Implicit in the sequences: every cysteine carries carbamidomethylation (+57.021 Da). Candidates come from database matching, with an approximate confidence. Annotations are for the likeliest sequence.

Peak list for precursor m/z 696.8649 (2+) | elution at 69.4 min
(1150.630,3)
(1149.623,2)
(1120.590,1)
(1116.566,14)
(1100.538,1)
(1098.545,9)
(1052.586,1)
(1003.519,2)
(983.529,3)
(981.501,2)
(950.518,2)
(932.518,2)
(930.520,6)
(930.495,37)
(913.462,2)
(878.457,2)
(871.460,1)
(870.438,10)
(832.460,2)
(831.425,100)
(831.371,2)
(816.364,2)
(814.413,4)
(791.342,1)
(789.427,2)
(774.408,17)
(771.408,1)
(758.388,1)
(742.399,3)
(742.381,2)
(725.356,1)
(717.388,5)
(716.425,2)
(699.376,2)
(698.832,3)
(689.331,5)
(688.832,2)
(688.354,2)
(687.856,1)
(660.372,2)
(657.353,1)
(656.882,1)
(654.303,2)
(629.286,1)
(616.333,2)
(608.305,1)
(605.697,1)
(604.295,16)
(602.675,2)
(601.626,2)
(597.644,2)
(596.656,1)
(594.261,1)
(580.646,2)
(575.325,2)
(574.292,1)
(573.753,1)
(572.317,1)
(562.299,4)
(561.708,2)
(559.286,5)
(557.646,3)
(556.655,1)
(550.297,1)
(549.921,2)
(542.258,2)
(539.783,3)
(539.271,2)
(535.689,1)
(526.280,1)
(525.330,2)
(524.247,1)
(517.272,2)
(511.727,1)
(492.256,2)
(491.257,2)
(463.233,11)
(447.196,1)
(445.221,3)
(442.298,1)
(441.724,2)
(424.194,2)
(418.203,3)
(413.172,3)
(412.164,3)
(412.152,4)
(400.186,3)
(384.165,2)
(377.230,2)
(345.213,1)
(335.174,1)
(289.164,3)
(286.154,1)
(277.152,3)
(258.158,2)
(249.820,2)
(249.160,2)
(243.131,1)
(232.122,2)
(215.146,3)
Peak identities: 289.16 y(2)+ +NR | 418.20 y(3)+ +E | 517.27 y(4)+ +V | 604.30 y(5)+ +S | 717.39 y(6)+ +L | 774.41 y(7)+ +G | 831.43 y(8)+ +G | 930.50 y(9)+ +V | 1116.57 y(10)+ +W | 277.15 b(2)+ +YL | 463.23 b(3)+ +W | 562.30 b(4)+ +V | 789.43 b(7)+ +GGL | 400.19 y(3)-H2O+ | 699.38 y(6)-H2O+ | 814.41 y(8)-NH3+ | 913.46 y(9)-NH3+ | 445.22 b(3)-H2O+ | 771.41 b(7)-H2O+ | 249.16 a(2)+ | 687.86 precursor-H2O++ | 688.35 precursor-NH3++ | 258.16 int WV-CO | 286.15 int WV
What it could be:
1. YLWVGGLSVENR | 99%
Error: -3.2 ppm; Backbone bonds with an ion: 9 of 11; Organism: Bos taurus; Order taken from the database: Y1-L2, N11-R12

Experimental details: Sample from Bos taurus. The enzyme used for digestion was trypsin. Spectra were acquired on timsTOF Pro.